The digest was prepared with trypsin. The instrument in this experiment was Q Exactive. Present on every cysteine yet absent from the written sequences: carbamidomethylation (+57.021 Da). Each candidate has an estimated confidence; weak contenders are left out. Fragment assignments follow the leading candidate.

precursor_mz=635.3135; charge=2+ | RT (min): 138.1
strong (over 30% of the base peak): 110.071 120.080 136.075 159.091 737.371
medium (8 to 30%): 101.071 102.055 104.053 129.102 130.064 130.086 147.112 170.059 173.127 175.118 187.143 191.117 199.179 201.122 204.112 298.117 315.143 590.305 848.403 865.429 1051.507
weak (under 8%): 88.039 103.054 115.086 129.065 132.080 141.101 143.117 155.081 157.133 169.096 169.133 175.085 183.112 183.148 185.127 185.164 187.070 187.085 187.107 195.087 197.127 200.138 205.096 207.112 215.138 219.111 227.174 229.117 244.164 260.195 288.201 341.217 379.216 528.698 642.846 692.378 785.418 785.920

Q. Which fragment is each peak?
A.
175.118  y1+
288.201  y2+
590.305  y5+
737.371  y6+
865.429  y7+
1051.507  y8+
219.111  b2+
848.403  y7-NH3+
191.117  a2+
205.096  internal FG
315.143  internal WQ
101.071  imm(Q)
104.053  imm(M)
120.080  imm(F)
159.091  imm(W)

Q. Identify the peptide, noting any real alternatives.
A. AFWQFGNMIR (99%)

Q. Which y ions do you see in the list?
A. y1, y2, y5, y6, y7 and y8.

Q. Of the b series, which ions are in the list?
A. b2.